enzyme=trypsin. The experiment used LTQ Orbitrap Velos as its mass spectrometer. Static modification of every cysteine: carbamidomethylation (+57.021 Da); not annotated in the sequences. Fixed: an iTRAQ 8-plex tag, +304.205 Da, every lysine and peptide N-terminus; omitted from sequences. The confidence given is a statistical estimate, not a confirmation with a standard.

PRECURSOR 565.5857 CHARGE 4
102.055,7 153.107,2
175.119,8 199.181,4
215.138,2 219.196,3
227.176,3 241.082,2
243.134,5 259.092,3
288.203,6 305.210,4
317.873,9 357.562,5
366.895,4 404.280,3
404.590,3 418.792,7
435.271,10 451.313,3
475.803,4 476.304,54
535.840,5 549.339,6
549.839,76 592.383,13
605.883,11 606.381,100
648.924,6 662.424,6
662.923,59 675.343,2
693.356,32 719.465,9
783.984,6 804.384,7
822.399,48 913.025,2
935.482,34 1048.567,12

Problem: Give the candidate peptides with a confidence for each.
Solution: VKDFLLLEEEFIR
Confidence: 99%

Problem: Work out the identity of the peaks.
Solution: 606.381 b5 2+; 549.839 b4 2+; 662.923 b6 2+; 476.304 b3 2+; 822.399 y6; 935.482 y7; 693.356 y5; 1048.567 y8; 435.271 y3; 719.465 b7 2+; 175.119 y1; 418.792 b2 2+; 102.055 immonium E; 804.384 y6-H2O; 783.984 b8 2+; 288.203 y2; 243.134 internal LE; 305.210 intact tag; 199.181 internal LL-CO; 404.280 b1; 259.092 internal EE; 227.176 internal LL; 215.138 internal LE-CO; 675.343 y5-H2O; 241.082 internal EE-H2O; 913.025 b10 2+

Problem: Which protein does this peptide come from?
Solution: Uncharacterized protein (PTTT1_LOCUS45520, A0A8J9TWK2), residues 71 to 83.

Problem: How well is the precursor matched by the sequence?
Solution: The error is +0.1 ppm relative to the theoretical m/z of 565.5857.

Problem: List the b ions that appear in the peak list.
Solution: b1, b2, b3, b4, b5, b6, b7, b8 and b10.

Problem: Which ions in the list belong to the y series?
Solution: y1, y2, y3, y5, y6, y7 and y8.